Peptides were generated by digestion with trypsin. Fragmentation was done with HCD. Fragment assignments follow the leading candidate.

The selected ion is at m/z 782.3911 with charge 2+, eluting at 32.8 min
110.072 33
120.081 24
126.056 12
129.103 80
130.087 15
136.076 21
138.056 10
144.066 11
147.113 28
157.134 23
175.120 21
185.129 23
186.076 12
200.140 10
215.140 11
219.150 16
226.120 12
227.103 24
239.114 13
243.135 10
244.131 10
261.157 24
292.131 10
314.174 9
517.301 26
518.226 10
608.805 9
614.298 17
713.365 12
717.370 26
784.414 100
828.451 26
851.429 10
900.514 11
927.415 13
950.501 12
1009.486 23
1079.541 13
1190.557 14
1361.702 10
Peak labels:
147.11,y1
261.16,y2
851.43,y7
950.50,y8
1079.54,y9
608.81,y10++
614.30,b5
713.37,b6
1190.56,b10
129.10,y1-H2O
130.09,y1-NH3
244.13,y2-NH3
219.15,a2
110.07,H immonium
120.08,F immonium
Proposed sequence: FVTHEVSFQDINK
Estimated probability: 99%
Modifications: none; Calculated mass: 1562.7729 Da; Error: -3.4 ppm; Matched intensity: 40%; Backbone bonds with an ion: 7 of 12; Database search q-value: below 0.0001